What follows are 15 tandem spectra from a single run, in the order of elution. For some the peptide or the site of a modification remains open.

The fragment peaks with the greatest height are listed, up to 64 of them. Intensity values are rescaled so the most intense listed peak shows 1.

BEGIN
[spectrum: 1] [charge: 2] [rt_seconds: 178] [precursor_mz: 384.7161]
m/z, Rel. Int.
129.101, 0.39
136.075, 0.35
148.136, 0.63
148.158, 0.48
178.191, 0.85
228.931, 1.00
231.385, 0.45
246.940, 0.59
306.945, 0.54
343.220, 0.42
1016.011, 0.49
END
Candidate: KPDSPPK
Confidence in the match: 25%
Observed mass: 767.418 Da
Peak assignments:
129.101 → y(1)-H2O

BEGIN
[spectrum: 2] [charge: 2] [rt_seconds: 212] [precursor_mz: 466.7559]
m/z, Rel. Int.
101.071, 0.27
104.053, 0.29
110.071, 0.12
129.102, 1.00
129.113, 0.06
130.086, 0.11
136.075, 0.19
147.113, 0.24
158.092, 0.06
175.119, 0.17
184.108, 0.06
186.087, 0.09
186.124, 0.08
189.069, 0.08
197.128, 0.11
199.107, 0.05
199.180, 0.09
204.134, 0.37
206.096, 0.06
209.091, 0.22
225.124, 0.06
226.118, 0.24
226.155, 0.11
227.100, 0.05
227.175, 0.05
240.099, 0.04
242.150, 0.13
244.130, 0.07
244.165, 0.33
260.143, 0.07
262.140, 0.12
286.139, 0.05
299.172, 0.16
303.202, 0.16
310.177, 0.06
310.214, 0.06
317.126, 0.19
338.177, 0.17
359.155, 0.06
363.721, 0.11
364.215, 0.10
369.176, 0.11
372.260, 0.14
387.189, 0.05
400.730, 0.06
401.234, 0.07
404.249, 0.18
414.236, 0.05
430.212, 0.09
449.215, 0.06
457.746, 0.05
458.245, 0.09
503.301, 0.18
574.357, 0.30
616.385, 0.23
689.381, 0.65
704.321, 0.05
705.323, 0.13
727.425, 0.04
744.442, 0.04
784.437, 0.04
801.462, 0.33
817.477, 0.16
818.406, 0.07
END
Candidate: DKDGLTVGK
Confidence in the match: 99%
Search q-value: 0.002
Observed mass: 931.497 Da
Peak assignments:
147.113 → y(1)
204.134 → y(2)
303.202 → y(3)
404.249 → y(4)
574.357 → y(6)
689.381 → y(7)
817.477 → y(8)
244.130 → b(2)
359.155 → b(3)
129.102 → y(1)-H2O
130.086 → y(1)-NH3
186.124 → y(2)-H2O
400.730 → y(8)-NH3++
226.118 → b(2)-H2O
227.100 → b(2)-NH3
457.746 → p-H2O++
458.245 → p-NH3++
286.139 → int. DGL
387.189 → int. DGLT
414.236 → int. KDGL

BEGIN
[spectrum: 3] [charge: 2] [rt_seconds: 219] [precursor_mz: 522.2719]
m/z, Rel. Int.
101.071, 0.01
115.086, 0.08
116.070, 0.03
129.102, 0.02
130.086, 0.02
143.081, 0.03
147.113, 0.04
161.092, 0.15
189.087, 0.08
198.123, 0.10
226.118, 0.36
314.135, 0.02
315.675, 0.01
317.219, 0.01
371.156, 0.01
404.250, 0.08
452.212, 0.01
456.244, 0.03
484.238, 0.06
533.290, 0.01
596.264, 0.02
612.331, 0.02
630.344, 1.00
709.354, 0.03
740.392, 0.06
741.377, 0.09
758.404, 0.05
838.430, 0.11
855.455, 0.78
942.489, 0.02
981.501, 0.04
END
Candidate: TSPQPESGIK
Confidence in the match: 99%
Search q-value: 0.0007
Observed mass: 1042.529 Da
Peak assignments:
147.113 → y(1)
317.219 → y(3)
404.250 → y(4)
533.290 → y(5)
630.344 → y(6)
315.675 → y(6)++
758.404 → y(7)
855.455 → y(8)
942.489 → y(9)
189.087 → b(2)
129.102 → y(1)-H2O
130.086 → y(1)-NH3
612.331 → y(6)-H2O
740.392 → y(7)-H2O
741.377 → y(7)-NH3
838.430 → y(8)-NH3
161.092 → a(2)
198.123 → int. PQ-CO
226.118 → int. PQ
314.135 → int. PES
371.156 → int. PESG
452.212 → int. PQPE
484.238 → int. PESGI
596.264 → int. PQPESG
101.071 → Q immonium

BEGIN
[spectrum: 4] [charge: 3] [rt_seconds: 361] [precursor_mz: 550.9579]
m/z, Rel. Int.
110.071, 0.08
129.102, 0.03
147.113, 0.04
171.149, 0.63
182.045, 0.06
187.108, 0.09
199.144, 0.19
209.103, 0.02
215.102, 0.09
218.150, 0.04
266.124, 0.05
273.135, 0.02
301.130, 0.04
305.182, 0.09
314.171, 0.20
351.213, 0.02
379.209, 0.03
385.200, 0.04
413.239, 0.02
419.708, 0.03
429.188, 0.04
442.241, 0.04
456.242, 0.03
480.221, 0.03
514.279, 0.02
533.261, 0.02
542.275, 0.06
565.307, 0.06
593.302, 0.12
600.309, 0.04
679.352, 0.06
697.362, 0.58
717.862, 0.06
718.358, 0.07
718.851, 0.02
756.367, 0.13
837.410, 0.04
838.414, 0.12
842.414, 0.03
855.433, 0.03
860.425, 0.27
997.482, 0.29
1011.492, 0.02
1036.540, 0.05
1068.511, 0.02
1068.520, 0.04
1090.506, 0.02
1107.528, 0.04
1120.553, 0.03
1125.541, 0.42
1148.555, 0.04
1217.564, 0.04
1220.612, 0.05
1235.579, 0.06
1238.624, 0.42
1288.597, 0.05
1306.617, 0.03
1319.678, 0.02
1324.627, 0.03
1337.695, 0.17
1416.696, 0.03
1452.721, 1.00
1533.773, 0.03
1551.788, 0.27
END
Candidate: VVDVIGAHYPGTHSAK
Confidence in the match: 99%
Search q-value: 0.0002
Observed mass: 1649.852 Da
Peak assignments:
147.113 → y(1)
218.150 → y(2)
305.182 → y(3)
442.241 → y(4)
600.309 → y(6)
697.362 → y(7)
860.425 → y(8)
997.482 → y(9)
1068.520 → y(10)
1125.541 → y(11)
1238.624 → y(12)
1337.695 → y(13)
1452.721 → y(14)
1551.788 → y(15)
199.144 → b(2)
314.171 → b(3)
413.239 → b(4)
129.102 → y(1)-H2O
679.352 → y(7)-H2O
842.414 → y(8)-H2O
1107.528 → y(11)-H2O
1220.612 → y(12)-H2O
1319.678 → y(13)-H2O
717.862 → y(14)-H2O++
1533.773 → y(15)-H2O
171.149 → a(2)
187.108 → int. VD-CO
209.103 → int. AH
215.102 → int. VD
266.124 → int. GAH
273.135 → int. HY-CO
301.130 → int. HY
379.209 → int. IGAH
429.188 → int. GAHY
480.221 → int. PGTHS
110.071 → H immonium
718.358 → y(14)-H2O++ 13C

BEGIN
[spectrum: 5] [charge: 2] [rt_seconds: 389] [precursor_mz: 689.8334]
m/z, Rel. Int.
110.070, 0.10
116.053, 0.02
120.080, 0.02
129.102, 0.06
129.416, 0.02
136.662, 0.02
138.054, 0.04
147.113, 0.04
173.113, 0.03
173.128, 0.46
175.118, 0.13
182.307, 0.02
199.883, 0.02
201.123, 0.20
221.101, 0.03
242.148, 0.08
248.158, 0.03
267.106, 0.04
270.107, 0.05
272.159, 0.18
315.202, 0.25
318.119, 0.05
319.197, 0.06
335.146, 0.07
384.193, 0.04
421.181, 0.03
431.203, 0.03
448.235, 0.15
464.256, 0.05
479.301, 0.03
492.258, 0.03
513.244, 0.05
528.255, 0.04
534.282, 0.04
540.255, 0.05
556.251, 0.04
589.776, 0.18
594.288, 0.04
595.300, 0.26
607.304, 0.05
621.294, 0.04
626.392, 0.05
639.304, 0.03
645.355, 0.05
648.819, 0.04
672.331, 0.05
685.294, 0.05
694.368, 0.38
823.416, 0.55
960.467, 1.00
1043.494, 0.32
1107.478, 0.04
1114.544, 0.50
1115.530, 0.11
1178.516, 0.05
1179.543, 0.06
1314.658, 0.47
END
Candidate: TVAM(ox)HEVFLC(cam)R
Confidence in the match: 99%
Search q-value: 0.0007
Observed mass: 1377.652 Da
Peak assignments:
175.118 → y(1)
335.146 → y(2)
448.235 → y(3)
595.300 → y(4)
694.368 → y(5)
823.416 → y(6)
960.467 → y(7)
589.776 → y(9)++
639.304 → y(10)++
201.123 → b(2)
272.159 → b(3)
556.251 → b(5)
685.294 → b(6)
318.119 → y(2)-NH3
431.203 → y(3)-NH3
1114.544 → y(9)-CH4SO
492.258 → b(5)-CH4SO
621.294 → b(6)-CH4SO
173.128 → a(2)
528.255 → a(5)
267.106 → int. HE
513.244 → int. HEVF
110.070 → H immonium
120.080 → F immonium

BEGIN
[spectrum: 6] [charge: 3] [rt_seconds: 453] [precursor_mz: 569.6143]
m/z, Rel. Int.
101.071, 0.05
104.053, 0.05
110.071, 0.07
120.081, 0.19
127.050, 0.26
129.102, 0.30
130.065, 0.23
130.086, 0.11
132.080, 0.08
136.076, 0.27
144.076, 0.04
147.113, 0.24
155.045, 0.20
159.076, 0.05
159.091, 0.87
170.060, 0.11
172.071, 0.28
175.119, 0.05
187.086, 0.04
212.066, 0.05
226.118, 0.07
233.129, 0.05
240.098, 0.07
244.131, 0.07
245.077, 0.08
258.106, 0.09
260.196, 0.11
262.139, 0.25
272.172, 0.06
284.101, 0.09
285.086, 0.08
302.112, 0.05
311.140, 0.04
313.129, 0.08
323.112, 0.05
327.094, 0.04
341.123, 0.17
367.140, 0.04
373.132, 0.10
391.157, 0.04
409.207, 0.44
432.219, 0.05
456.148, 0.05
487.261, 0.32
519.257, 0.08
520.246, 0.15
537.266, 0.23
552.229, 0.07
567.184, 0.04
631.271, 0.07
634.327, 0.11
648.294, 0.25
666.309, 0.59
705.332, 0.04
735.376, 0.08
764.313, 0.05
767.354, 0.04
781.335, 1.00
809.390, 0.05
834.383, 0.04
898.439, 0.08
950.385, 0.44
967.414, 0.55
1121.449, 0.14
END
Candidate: YPPHSVQYTFPNTR
Confidence in the match: 90%
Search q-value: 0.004
Observed mass: 1705.821 Da
Peak assignments:
175.119 → y(1)
487.261 → y(4)
244.131 → y(4)++
634.327 → y(5)
735.376 → y(6)
898.439 → y(7)
809.390 → b(7)
233.129 → a(2)
101.071 → Q immonium
110.071 → H immonium
120.081 → F immonium
136.076 → Y immonium

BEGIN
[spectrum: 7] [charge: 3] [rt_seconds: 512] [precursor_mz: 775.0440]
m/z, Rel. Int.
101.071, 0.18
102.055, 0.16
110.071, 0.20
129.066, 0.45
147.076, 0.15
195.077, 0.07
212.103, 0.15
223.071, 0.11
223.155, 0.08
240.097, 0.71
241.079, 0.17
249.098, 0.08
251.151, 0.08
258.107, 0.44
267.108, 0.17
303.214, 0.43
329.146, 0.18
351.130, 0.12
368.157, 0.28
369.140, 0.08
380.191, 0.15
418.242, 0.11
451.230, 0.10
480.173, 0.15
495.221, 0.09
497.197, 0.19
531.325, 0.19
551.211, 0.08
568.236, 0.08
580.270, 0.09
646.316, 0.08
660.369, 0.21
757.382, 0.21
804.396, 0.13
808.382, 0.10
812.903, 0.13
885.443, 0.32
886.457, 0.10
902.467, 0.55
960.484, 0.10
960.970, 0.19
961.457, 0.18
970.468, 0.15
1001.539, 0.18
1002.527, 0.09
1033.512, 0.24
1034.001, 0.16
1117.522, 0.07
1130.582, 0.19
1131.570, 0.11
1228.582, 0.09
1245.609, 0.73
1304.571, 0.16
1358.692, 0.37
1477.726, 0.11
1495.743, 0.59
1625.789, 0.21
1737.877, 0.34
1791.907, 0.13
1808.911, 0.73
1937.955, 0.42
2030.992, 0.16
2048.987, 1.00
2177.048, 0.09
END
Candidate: unknown
Observed mass: 2322.110 Da

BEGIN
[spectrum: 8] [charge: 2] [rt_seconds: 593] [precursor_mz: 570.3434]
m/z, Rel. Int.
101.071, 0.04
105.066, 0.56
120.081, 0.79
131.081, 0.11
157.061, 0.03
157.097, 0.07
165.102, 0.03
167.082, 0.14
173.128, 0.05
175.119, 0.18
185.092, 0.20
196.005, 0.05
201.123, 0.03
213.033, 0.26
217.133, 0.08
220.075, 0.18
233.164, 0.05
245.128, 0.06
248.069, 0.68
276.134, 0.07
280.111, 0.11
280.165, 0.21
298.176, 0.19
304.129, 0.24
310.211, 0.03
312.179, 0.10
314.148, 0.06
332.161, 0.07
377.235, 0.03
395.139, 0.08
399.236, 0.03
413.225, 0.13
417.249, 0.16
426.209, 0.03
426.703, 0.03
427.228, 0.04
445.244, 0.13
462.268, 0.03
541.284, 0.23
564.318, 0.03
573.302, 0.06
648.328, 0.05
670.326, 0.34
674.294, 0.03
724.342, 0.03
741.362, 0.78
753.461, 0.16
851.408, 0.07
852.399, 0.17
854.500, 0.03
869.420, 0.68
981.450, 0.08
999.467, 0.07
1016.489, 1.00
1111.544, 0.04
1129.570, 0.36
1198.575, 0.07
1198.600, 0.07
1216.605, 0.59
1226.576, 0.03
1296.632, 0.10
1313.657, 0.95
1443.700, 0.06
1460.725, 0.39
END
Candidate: ATLTPTVLAPR
Confidence in the match: 50%
Observed mass: 1138.672 Da
Peak assignments:
175.119 → y(1)
753.461 → y(7)
377.235 → y(7)++
854.500 → y(8)

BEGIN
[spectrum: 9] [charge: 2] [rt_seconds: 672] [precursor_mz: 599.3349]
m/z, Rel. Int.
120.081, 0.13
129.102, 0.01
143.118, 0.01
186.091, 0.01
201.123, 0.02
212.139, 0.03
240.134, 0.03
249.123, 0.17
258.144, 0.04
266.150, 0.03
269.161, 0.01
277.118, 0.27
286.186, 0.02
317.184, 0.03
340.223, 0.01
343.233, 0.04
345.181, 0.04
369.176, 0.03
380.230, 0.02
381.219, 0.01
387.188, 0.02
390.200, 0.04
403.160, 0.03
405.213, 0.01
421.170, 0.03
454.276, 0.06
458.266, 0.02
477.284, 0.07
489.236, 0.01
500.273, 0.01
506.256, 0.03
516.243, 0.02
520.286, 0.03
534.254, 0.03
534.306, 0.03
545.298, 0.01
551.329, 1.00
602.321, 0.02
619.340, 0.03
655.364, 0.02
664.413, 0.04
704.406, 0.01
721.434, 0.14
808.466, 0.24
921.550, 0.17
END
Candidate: unidentified
Observed mass: 1196.655 Da

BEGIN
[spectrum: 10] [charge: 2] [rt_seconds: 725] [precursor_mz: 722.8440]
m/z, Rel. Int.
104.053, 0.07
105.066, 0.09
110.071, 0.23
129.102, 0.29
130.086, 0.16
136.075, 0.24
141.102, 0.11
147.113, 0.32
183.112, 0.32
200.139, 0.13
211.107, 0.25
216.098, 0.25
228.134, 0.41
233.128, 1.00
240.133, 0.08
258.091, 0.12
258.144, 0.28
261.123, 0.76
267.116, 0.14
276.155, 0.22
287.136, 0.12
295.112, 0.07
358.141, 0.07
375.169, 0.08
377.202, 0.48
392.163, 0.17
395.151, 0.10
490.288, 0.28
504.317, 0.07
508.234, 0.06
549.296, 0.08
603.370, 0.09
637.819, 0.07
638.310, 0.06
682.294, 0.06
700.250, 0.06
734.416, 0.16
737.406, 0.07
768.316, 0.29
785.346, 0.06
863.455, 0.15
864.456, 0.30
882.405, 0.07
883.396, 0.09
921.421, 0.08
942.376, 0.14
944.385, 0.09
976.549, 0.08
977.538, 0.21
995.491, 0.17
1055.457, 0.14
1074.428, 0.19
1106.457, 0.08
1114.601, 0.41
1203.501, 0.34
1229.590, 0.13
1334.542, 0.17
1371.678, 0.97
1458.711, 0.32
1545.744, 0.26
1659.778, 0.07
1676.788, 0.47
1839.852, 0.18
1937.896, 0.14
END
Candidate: SQAYAMMLSLSDK
Confidence in the match: 90%
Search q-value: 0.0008
Observed mass: 1443.673 Da
Peak assignments:
147.113 → y(1)
995.491 → y(9)
1229.590 → y(11)
216.098 → b(2)
287.136 → b(3)
129.102 → y(1)-H2O
130.086 → y(1)-NH3
104.053 → M immonium
136.075 → Y immonium

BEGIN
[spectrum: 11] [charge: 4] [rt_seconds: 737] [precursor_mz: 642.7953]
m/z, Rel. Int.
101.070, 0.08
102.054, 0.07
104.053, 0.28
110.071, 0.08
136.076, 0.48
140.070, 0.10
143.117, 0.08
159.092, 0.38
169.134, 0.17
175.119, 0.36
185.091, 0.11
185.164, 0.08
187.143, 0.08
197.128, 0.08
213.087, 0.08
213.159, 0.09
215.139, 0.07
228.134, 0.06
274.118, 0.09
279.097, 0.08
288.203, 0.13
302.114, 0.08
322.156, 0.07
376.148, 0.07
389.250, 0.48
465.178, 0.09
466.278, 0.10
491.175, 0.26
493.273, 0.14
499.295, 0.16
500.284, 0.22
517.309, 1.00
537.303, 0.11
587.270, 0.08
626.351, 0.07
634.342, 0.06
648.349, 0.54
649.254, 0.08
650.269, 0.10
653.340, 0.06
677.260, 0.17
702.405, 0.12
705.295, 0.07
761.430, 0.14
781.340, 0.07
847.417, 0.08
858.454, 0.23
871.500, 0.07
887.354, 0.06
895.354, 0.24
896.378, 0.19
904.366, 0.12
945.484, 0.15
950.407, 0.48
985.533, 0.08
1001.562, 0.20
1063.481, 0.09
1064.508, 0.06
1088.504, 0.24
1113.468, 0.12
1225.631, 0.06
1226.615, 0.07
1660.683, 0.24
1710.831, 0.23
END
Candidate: ETYDWYPNHHTYAELMQTLR
Confidence in the match: 90%
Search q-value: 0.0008
Observed mass: 2567.152 Da
Peak assignments:
175.119 → y(1)
288.203 → y(2)
389.250 → y(3)
517.309 → y(4)
648.349 → y(5)
761.430 → y(6)
1225.631 → y(10)
1710.831 → y(14)
904.366 → b(14)++
499.295 → y(4)-H2O
500.284 → y(4)-NH3
847.417 → y(14)-NH3++
213.087 → b(2)-H2O
376.148 → b(3)-H2O
491.175 → b(4)-H2O
677.260 → b(5)-H2O
1660.683 → b(13)-H2O
895.354 → b(14)-H2O++
102.054 → a(1)
187.143 → int. TL-CO
197.128 → int. TL-H2O
215.139 → int. TL
274.118 → int. DW-CO
279.097 → int. YD
302.114 → int. DW
465.178 → int. YDW
587.270 → int. PNHHT
101.070 → Q immonium
104.053 → M immonium
110.071 → H immonium
136.076 → Y immonium
159.092 → W immonium

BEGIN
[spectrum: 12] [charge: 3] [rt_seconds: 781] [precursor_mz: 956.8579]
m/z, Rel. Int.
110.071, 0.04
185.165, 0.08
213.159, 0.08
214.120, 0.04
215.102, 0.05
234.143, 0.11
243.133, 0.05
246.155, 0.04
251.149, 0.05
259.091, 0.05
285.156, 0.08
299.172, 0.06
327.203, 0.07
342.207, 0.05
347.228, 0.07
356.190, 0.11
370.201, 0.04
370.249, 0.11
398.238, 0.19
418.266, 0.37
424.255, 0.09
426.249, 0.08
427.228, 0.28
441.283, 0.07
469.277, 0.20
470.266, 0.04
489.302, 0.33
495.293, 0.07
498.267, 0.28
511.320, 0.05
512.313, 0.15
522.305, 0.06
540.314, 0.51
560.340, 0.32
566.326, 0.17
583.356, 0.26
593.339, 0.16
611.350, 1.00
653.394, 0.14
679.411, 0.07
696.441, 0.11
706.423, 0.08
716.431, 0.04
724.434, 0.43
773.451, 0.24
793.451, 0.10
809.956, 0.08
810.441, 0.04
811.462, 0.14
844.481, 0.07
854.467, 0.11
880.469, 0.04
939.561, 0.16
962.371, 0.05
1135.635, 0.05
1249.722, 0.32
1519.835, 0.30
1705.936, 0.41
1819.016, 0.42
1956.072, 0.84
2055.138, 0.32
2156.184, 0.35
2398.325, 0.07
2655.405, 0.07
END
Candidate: VLEEELTVHLSVPGDTILINNRPGPR
Confidence in the match: 90%
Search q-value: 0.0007
Observed mass: 2867.552 Da
Peak assignments:
426.249 → y(4)
810.441 → y(7)
1519.835 → y(14)
809.956 → y(15)++
1705.936 → y(16)
1819.016 → y(17)
1956.072 → y(18)
2055.138 → y(19)
2156.184 → y(20)
2398.325 → y(22)
213.159 → b(2)
342.207 → b(3)
844.481 → y(16)-H2O++
185.165 → a(2)
110.071 → H immonium

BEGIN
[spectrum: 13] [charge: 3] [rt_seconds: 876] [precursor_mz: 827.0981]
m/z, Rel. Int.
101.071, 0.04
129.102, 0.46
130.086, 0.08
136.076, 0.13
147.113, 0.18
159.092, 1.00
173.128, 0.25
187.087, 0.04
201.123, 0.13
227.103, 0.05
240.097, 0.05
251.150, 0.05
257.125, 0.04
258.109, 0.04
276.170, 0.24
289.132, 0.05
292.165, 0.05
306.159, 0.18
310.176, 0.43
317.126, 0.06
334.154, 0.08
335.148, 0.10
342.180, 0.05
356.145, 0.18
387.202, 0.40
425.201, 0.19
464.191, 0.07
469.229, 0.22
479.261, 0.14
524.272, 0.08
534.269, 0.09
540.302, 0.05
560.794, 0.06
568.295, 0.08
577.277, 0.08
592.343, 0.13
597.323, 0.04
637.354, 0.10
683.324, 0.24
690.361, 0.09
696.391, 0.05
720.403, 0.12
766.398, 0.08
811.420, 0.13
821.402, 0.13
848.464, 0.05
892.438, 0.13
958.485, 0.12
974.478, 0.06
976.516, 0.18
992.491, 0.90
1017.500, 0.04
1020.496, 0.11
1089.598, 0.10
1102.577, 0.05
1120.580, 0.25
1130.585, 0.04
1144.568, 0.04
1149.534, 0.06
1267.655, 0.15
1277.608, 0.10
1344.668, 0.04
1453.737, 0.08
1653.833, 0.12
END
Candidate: HLEVLQQQLLQEQAMLLEC(cam)R
Confidence in the match: 99%
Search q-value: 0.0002
Observed mass: 2478.272 Da
Peak assignments:
335.148 → y(2)
464.191 → y(3)
577.277 → y(4)
690.361 → y(5)
821.402 → y(6)
892.438 → y(7)
1020.496 → y(8)
1149.534 → y(9)
1277.608 → y(10)
251.150 → b(2)
479.261 → b(4)
592.343 → b(5)
720.403 → b(6)
848.464 → b(7)
976.516 → b(8)
1089.598 → b(9)
992.491 → y(16)-NH3++
1144.568 → b(19)-NH3++
101.071 → Q immonium

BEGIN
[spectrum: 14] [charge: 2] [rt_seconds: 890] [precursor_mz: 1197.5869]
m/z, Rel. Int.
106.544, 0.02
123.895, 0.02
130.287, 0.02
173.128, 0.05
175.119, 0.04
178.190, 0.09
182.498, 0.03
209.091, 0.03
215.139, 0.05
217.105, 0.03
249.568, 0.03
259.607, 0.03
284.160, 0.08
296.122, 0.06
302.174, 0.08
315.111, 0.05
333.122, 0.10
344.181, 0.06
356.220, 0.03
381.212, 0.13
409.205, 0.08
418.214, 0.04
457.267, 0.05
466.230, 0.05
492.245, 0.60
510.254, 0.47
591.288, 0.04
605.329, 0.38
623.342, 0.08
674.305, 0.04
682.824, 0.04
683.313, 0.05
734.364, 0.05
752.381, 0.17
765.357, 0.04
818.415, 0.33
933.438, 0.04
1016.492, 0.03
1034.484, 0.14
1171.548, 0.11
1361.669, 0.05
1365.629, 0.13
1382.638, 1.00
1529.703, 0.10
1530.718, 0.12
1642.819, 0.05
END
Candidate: (pyro)-QPSLTLELFPNHTDNLNSSQR
Confidence in the match: 99%
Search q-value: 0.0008
Observed mass: 2393.159 Da
Peak assignments:
175.119 → y(1)
591.288 → y(5)
818.415 → y(7)
933.438 → y(8)
1034.484 → y(9)
1171.548 → y(10)
1382.638 → y(12)
1529.703 → y(13)
765.357 → y(13)++
1642.819 → y(14)
209.091 → b(2)
296.122 → b(3)
409.205 → b(4)
510.254 → b(5)
623.342 → b(6)
752.381 → b(7)
1016.492 → y(9)-H2O
1365.629 → y(12)-NH3
682.824 → y(12)-H2O++
683.313 → y(12)-NH3++
492.245 → b(5)-H2O
605.329 → b(6)-H2O
734.364 → b(7)-H2O
381.212 → a(4)
215.139 → int. LT
344.181 → int. TLE
356.220 → int. LEL
457.267 → int. LTLE
1530.718 → y(13) 13C

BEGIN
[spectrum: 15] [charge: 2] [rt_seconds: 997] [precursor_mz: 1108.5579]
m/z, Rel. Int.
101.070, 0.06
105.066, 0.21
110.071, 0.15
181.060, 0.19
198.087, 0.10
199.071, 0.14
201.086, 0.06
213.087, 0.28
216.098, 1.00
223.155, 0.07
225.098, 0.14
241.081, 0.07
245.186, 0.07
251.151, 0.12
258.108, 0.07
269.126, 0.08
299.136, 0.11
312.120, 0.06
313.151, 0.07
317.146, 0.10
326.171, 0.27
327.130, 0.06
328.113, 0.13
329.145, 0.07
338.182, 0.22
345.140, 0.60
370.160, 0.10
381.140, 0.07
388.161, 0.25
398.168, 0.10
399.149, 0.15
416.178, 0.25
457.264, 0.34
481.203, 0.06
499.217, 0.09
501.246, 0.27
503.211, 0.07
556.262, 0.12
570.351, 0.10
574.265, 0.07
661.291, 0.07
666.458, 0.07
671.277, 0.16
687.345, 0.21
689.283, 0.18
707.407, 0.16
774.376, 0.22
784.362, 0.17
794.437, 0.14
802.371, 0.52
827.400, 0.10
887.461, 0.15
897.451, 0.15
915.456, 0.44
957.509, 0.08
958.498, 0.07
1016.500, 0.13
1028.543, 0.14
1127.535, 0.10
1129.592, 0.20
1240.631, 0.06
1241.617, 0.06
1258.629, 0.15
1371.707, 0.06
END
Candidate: SQEASQTLLDSVYSHLPDLL
Confidence in the match: 99%
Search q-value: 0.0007
Observed mass: 2215.101 Da
Peak assignments:
245.186 → y(2)
457.264 → y(4)
570.351 → y(5)
707.407 → y(6)
794.437 → y(7)
957.509 → y(8)
1258.629 → y(11)
1371.707 → y(12)
216.098 → b(2)
345.140 → b(3)
416.178 → b(4)
503.211 → b(5)
958.498 → b(9)
1240.631 → y(11)-H2O
198.087 → b(2)-H2O
199.071 → b(2)-NH3
327.130 → b(3)-H2O
328.113 → b(3)-NH3
398.168 → b(4)-H2O
399.149 → b(4)-NH3
827.400 → b(8)-H2O
1241.617 → b(12)-H2O
317.146 → a(3)
201.086 → int. EA
213.087 → int. PD
223.155 → int. HL-CO
225.098 → int. SH
251.151 → int. HL
258.108 → int. QE
326.171 → int. LPD
329.145 → int. QEA
338.182 → int. SHL
388.161 → int. YSH
501.246 → int. YSHL
101.070 → Q immonium
110.071 → H immonium

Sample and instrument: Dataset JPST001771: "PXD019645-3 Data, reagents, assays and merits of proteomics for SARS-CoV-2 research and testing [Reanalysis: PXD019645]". Sample conditions: material: cells. The digesting enzyme was trypsin. For these measurements the instrument was Orbitrap Fusion Lumos.